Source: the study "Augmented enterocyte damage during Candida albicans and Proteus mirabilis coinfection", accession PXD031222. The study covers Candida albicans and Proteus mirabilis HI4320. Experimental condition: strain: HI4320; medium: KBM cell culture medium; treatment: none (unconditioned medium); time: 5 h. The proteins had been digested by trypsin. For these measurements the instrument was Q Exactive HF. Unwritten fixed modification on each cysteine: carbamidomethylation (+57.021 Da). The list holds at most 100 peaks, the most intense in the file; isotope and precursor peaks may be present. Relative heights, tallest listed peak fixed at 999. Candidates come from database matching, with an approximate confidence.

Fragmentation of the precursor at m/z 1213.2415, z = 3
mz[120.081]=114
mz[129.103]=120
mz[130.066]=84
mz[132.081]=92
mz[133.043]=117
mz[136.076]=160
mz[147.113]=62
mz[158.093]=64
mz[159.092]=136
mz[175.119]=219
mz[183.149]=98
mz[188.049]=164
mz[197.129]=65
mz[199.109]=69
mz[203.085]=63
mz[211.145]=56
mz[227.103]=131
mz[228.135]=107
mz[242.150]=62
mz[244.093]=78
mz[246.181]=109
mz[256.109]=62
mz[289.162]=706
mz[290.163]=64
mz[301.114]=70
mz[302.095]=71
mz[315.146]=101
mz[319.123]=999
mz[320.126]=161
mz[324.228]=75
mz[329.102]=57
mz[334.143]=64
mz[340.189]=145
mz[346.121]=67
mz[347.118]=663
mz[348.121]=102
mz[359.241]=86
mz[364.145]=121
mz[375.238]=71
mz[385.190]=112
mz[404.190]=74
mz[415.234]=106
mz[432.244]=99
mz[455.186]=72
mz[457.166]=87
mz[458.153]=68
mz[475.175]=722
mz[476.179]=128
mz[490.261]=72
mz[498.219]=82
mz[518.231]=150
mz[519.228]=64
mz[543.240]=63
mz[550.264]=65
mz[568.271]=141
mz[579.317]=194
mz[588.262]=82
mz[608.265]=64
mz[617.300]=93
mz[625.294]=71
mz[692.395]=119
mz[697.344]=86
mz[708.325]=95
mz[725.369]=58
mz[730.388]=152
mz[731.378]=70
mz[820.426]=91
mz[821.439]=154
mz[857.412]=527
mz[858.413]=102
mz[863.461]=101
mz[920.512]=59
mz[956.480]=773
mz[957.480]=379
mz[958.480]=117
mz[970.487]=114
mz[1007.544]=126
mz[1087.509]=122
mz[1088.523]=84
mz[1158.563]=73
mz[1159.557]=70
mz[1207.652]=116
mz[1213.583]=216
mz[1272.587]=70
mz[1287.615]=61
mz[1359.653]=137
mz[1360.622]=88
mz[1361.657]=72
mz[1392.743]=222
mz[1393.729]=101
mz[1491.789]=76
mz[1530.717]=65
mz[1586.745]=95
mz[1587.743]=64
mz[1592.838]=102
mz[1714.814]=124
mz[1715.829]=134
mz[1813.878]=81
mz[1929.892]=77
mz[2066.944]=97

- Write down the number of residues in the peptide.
  Residues: 34.

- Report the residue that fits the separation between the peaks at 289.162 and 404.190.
  Difference 115.028, in line with aspartate (D) (residue mass 115.027).

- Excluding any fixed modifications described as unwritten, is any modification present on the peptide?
  None.

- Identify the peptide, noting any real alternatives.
  CWQLGDDNPILFIHDVGAGGLSNAMPELVNDGGR
Certainty: very high, 99%

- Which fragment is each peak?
  319.123  a2
956.480  y9
475.175  b3
289.162  y3
347.118  b2
957.480  y9 13C
175.119  y1
320.126  a2 13C
730.388  y7
518.231  y5
340.189  internal-PEL
1359.653  y13
159.092  immonium W
1715.829  y18 13C
227.103  internal-PE
476.179  b3 13C
1714.814  y18
1087.509  y10
133.043  a1
958.480  y9 13C2
120.081  immonium F
348.121  b2 13C
315.146  internal-WQ
183.149  internal-PI-28
1586.745  y16
617.300  y6
457.166  b3-18
588.262  b4
1813.878  y19
324.228  internal-PIL
404.190  y4
1158.563  y11
1272.587  y12
1159.557  y11 13C
199.109  internal-PE-28
458.153  b3-17
290.163  y3 13C
1587.743  y16 13C
158.093  y1-17
203.085  internal-AM
242.150  internal-QL
329.102  b2-18
211.145  internal-PI
Further peaks fit a co-eluting peptide: LNEGEEYTVGQSISVEIFADVK/2 at m/z 1214.10, with y1 147.113, b2 228.135, y2 246.181, y4 432.244, b5 543.240, y5 579.317, y6 692.395, y7 821.439, y8 920.512, y9 1007.544, y11 1207.652, y13 1392.743